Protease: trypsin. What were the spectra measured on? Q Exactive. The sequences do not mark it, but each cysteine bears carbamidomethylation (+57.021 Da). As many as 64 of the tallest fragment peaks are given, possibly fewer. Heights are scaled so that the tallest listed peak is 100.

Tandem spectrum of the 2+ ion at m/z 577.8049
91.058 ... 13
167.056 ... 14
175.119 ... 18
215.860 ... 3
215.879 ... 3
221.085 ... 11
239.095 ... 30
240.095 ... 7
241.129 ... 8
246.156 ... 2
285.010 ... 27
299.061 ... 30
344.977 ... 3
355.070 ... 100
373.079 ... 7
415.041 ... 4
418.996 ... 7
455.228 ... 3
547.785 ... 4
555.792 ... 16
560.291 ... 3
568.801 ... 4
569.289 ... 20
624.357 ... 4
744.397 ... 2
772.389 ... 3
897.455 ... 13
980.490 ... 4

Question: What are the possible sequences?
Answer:
#1 TRGSEQLHAR, probability 99%

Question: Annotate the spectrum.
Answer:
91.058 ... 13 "n/a"
167.056 ... 14 "n/a"
175.119 ... 18 "y1"
215.860 ... 3 "n/a"
215.879 ... 3 "n/a"
221.085 ... 11 "n/a"
239.095 ... 30 "n/a"
240.095 ... 7 "n/a"
241.129 ... 8 "b2-NH3"
246.156 ... 2 "y2"
285.010 ... 27 "n/a"
299.061 ... 30 "n/a"
344.977 ... 3 "n/a"
355.070 ... 100 "n/a"
373.079 ... 7 "n/a"
415.041 ... 4 "n/a"
418.996 ... 7 "n/a"
455.228 ... 3 "b8++"
547.785 ... 4 "n/a"
555.792 ... 16 "n/a"
560.291 ... 3 "n/a"
568.801 ... 4 "p-H2O++"
569.289 ... 20 "p-NH3++"
624.357 ... 4 "y5"
744.397 ... 2 "a7"
772.389 ... 3 "b7"
897.455 ... 13 "y8"
980.490 ... 4 "b9"